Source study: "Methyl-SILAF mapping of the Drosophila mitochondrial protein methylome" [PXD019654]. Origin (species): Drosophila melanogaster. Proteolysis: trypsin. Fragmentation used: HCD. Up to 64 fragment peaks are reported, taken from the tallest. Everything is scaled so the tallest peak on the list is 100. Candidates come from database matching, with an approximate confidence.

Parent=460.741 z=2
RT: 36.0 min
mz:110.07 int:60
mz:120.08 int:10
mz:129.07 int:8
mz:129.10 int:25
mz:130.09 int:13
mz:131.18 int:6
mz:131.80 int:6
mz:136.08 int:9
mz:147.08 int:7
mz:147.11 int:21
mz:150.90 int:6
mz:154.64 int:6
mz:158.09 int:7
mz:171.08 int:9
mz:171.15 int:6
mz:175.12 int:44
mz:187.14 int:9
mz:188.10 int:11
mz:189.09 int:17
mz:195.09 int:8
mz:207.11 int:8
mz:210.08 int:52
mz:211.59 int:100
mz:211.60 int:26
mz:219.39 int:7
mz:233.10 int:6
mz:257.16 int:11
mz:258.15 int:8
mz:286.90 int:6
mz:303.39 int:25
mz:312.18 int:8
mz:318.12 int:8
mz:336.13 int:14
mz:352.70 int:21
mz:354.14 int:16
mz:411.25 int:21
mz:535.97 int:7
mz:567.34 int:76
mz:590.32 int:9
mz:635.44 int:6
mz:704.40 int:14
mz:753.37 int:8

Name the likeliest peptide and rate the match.
1. SEHGVVHR [99%]

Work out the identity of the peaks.
m/z 567.34: y5
m/z 110.07: imm(H)
m/z 175.12: y1
m/z 411.25: y3
m/z 352.70: y6^2
m/z 189.09: a2
m/z 354.14: b3
m/z 704.40: y6
m/z 336.13: b3-H2O
m/z 312.18: y2
m/z 195.09: HG internal
m/z 158.09: y1-NH3

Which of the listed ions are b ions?
b3.